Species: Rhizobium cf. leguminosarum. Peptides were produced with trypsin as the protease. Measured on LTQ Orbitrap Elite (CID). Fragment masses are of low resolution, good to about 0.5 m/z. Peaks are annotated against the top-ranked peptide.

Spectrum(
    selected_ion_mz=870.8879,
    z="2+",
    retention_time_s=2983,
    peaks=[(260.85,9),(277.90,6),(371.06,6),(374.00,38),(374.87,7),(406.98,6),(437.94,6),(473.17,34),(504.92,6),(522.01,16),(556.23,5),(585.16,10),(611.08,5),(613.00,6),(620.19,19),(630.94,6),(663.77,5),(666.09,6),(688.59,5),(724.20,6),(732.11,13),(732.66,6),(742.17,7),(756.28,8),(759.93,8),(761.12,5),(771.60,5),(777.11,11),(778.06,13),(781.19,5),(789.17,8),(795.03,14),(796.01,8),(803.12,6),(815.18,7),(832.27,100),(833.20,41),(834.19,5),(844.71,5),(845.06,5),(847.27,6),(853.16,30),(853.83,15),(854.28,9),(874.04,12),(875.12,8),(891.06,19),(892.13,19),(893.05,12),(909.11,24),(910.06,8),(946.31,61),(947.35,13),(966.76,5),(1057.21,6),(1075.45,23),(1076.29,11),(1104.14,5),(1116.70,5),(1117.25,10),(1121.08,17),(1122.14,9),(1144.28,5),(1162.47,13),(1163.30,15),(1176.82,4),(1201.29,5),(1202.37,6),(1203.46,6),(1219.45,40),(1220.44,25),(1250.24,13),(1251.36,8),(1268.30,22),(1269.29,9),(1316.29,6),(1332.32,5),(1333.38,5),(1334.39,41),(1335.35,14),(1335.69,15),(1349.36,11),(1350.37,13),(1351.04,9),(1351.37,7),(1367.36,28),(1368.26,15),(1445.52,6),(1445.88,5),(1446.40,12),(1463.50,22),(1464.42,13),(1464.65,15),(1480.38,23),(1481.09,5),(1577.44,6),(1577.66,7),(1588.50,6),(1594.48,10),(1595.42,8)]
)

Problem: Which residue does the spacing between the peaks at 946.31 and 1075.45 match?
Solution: The separation is 129.14, consistent with glutamate (E) at residue mass 129.04.

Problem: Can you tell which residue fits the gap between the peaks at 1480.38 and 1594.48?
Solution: A difference of 114.10 is observed; it matches asparagine (N), residue mass 114.04.

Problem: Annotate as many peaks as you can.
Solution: 374.00 is y3, 473.17 is y4, 620.19 is y5, 832.27 is y7, 946.31 is y8, 1075.45 is y9, 1162.47 is y10, 1219.45 is y11, 1334.39 is y12, 1463.50 is y13, 732.11 is y13++, 789.17 is y14++, 277.90 is b2, 406.98 is b3, 522.01 is b4, 666.09 is b6, 795.03 is b7, 909.11 is b8, 1268.30 is b11, 1367.36 is b12, 1480.38 is b13, 1594.48 is b14, 815.18 is y7-NH3, 1202.37 is y11-NH3, 1445.52 is y13-H2O, 504.92 is b4-NH3, 777.11 is b7-H2O, 778.06 is b7-NH3, 891.06 is b8-H2O, 892.13 is b8-NH3, 1104.14 is b10-NH3, 1250.24 is b11-H2O, 1349.36 is b12-H2O, 1350.37 is b12-NH3, 260.85 is b2-NH3 or y2, 374.87 is y3 iso1, 796.01 is b7 iso1, 833.20 is y7 iso1, 893.05 is b8-NH3 iso1, 910.06 is b8 iso1, 947.35 is y8 iso1, 1076.29 is y9 iso1, 1220.44 is y11 iso1, 1251.36 is b11-H2O iso1, 1269.29 is b11 iso1, 1335.35 is y12 iso1, 1368.26 is b12 iso1, 1464.42 is y13 iso1, 1595.42 is b14 iso1

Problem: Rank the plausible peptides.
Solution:
* YNEDGSENPDFVLNK - 99%

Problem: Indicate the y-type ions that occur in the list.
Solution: y3, y4, y5, y7, y8, y9, y10, y11, y12, y13 and y14.

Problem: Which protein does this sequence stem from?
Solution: 3-isopropylmalate dehydratase small subunit (leuD, A0A1S9GVR8, Rhizobium laguerreae), residues 48 to 62 (not unique: other genes encoding it, 1).